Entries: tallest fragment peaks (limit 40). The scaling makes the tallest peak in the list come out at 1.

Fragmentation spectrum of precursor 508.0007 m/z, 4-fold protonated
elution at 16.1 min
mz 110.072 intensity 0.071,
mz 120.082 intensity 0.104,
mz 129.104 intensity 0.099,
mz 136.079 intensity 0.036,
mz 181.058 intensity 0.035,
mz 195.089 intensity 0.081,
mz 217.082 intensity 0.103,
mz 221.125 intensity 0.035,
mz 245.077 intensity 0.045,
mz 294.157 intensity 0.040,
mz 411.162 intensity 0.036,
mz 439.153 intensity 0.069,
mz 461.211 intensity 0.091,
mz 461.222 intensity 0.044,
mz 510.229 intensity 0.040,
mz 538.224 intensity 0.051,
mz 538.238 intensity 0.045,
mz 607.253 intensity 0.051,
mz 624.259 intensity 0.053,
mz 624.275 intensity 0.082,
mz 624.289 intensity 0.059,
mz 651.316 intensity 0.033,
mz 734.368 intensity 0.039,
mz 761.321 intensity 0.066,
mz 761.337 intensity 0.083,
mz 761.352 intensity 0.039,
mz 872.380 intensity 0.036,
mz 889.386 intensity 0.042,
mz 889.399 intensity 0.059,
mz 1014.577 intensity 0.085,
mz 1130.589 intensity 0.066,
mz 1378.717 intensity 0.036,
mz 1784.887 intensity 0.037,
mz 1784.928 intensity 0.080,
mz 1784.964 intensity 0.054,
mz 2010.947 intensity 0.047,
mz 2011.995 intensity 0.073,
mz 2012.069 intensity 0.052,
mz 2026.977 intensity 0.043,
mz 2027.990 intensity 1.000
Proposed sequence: DEGHVLTFLKQHYGRDN - very high
Modified residues: none | Calculated monoisotopic mass: 2027.9813 Da | Share of listed intensity explained: 35% | Cleavages seen: 9 of 16 | Species: Homo sapiens | Measured neutral mass: 2027.974 Da | Order taken from the database: D1-E2, G3-H4, T7-F8, L9-K10, G14-N17
What each peak is: 110.072 = imm(H); 120.082 = imm(F); 217.082 = a2; 245.077 = b2; 294.157 = int. GHV; 411.162 = a4; 439.153 = b4; 461.211 = y4; 510.229 = a5; 538.224 = b5; 607.253 = y5-17; 624.275 = y5; 651.316 = b6; 761.337 = y6; 872.380 = y7-17; 889.386 = y7; 1130.589 = y9; 1784.928 = y15

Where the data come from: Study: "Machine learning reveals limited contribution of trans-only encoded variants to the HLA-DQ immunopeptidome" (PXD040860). The sample is from Homo sapiens. Experimental condition: run type: fraction series; strain: IHW09072; material: HLA-homozygous B lymphoblastoid cells; medium: RPMI with 15% fetal bovine serum and sodium pyruvate; extract: HLA-DQ-bound peptides (SPVL3 antibody affinity eluate); fraction: RP-HPLC fraction 22. Peptides analyzed as is, no protease digest. The data come from TripleTOF 5600.